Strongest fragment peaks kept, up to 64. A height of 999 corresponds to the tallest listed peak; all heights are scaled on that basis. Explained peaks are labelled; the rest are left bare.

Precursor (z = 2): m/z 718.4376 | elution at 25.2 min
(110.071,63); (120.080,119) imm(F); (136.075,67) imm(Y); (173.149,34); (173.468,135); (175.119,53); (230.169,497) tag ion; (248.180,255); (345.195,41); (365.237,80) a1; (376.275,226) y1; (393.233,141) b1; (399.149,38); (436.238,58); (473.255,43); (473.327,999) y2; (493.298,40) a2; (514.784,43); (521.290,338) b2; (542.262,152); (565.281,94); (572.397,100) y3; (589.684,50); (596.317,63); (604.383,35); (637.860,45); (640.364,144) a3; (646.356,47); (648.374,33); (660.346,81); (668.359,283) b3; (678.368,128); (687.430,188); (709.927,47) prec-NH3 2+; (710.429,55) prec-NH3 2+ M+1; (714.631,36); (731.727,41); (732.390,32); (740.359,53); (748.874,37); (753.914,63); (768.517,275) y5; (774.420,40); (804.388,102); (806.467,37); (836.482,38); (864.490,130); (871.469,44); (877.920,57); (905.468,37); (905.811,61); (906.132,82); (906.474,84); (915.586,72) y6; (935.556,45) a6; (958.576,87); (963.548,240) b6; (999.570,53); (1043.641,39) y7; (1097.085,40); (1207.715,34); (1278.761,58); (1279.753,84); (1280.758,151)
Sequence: [TMT6plex]-YQFPVVPK[TMT6plex]
Confidence: almost certain, 99%
Molecular formula: C65[13C]8H112N12[15N]2O15 | Calculated monoisotopic mass: 1434.8641 Da | Explained intensity: 55% | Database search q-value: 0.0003 | Order not shown by the fragments: P4-V5

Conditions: The sample material stems from Thermochaetoides thermophila. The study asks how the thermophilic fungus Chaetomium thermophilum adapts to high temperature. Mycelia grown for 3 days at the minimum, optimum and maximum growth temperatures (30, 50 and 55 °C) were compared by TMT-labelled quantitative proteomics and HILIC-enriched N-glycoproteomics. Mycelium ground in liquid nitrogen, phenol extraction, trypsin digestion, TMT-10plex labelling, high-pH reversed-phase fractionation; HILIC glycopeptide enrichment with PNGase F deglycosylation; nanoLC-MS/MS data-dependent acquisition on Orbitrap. Sample conditions: strain: CGMCC 3.17990; material: mycelium; medium: CCM medium; time: 3 days growth; temperature: 30, 50 and 55 °C mixed in one TMT set; fraction: 8. Digestion protease: trypsin. MS/MS on Q Exactive Plus, fragmentation by HCD.